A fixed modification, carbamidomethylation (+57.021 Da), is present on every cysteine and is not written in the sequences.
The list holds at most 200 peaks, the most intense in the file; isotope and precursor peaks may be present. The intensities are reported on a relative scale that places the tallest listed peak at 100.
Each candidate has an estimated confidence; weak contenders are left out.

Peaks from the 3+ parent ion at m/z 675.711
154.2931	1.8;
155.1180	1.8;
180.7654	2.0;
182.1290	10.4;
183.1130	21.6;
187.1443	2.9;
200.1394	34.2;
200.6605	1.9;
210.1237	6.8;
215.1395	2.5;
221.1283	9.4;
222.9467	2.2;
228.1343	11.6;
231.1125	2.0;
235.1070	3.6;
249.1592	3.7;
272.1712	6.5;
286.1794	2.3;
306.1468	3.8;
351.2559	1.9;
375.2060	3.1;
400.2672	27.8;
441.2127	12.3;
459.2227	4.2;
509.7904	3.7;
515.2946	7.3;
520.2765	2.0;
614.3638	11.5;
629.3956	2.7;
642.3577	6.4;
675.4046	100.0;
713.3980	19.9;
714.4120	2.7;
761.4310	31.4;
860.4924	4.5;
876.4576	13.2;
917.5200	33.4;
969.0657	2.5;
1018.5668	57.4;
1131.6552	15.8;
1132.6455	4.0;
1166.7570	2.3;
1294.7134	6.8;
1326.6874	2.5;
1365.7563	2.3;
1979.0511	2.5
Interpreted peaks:
272.1712,y2 +PR
400.2672,y3 +K
515.2946,y4 +D
614.3638,y5 +V
761.4310,y6 +F
860.4924,y7 +V
917.5200,y8 +G
1018.5668,y9 +T
509.7904,y9++
1131.6552,y10 +I
1294.7134,y11 +Y
1365.7563,y12 +A
228.1343,b2 +QV
375.2060,b3 +F
210.1237,b2-H2O
459.2227,b4-NH3
642.3577,b6-H2O
713.3980,b7-H2O
876.4576,b8-H2O
200.1394,a2
187.1443,int(TL-CO)
215.1395,int(TL)
235.1070,int(AY)
306.1468,int(AAY)
Top candidate: QVFTLAAYITGVFVDKPR, confident, 99%
Elemental formula: C96H149N23O25
Calculated monoisotopic mass: 2024.1095 Da
Explained intensity: 62%
Cleavages seen: 13 of 17
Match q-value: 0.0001
Source protein: Putative 3-isopropylmalate dehydratase (NVIE_009730, A0A060HNQ9)
Observed mass: 2024.111 Da
Order taken from the database: Q1-V2, T4-A6, P17-R18

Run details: The sample comes from Nitrososphaera viennensis EN76. Experimental condition: strain: EN76; material: cells; treatment: copper limitation (TETA chelator); time: 13 days; extract: TRIzol protein extract. Cleavage enzyme: trypsin. MS instrument: Q Exactive Plus. Fragments with a clear isotope pattern were recalculated as singly charged ions.